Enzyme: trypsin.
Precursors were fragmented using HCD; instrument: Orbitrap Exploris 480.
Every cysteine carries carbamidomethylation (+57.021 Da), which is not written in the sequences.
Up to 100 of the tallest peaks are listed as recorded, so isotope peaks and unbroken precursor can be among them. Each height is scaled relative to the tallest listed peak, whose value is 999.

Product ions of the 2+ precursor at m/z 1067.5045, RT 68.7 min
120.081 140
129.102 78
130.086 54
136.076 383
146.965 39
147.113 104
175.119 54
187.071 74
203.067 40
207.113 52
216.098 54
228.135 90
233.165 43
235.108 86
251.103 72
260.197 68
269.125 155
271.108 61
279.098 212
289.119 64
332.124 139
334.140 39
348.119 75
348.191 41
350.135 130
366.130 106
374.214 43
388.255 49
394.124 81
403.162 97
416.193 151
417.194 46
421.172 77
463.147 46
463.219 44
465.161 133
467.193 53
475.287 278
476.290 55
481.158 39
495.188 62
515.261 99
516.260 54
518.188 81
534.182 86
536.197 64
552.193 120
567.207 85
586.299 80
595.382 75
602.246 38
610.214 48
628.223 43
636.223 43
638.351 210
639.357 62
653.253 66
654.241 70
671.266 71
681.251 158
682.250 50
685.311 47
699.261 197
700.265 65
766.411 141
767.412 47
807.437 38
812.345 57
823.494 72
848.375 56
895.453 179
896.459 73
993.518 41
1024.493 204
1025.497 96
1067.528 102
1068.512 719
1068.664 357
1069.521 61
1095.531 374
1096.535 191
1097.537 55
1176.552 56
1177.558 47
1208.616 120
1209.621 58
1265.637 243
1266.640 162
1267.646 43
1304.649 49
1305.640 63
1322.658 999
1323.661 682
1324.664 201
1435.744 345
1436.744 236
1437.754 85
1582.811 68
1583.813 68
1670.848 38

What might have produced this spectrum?
ADYDSFIGGLAEEQYSQIK
Match confidence: 99%

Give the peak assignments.
1322.658 -> y(12); 1323.661 -> y(12) 13C; 136.076 -> Imm-Y; 1095.531 -> y(9); 1435.744 -> y(13); 475.287 -> y(4); 1265.637 -> y(11); 1436.744 -> y(13) 13C; 279.098 -> internal DY; 638.351 -> y(5); 1024.493 -> y(8); 1324.664 -> y(12) 13C2; 699.261 -> b(6); 1096.535 -> y(9) 13C; 895.453 -> y(7); 1266.640 -> y(11) 13C; 681.251 -> b(6)-H2O; 766.411 -> y(6); 120.081 -> Imm-F; 332.124 -> b(3)-H2O; 465.161 -> b(4); 350.135 -> b(3); 1208.616 -> y(10); 552.193 -> b(5); 366.130 -> internal YDS; 147.113 -> y(1); 403.162 -> internal EQY-H2O; 1025.497 -> y(8) 13C; 228.135 -> internal IGG; 235.108 -> internal SF; 534.182 -> b(5)-H2O; 1437.754 -> y(13) 13C2; 394.124 -> internal DYD; 129.102 -> y(1)-H2O; 421.172 -> internal EQY; 348.119 -> internal YDS-H2O; 187.071 -> b(2); 896.459 -> y(7) 13C; 251.103 -> internal YS; 671.266 -> a(6); 260.197 -> y(2); 1583.813 -> y(14) 13C; 1582.811 -> y(14); 700.265 -> b(6) 13C; 1305.640 -> y(12)-NH3; 639.357 -> y(5) 13C; 1209.621 -> y(10) 13C; 812.345 -> b(7); 1097.537 -> y(9) 13C2; 476.290 -> y(4) 13C; 130.086 -> y(1)-NH3; 216.098 -> internal SQ; 207.113 -> internal SF-CO; 682.250 -> b(6)-H2O 13C; 1304.649 -> y(12)-H2O; 388.255 -> y(3); 767.412 -> y(6) 13C; 463.219 -> internal DSFI; 1267.646 -> y(11) 13C2; 348.191 -> internal SFI; 203.067 -> internal DS; 481.158 -> internal DYDS

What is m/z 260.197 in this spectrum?
The peak at m/z 260.197 is the ion y(2), which here means the last 2 residues (IK), charge 1+.

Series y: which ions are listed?
y1, y2, y3, y4, y5, y6, y7, y8, y9, y10, y11, y12, y13 and y14.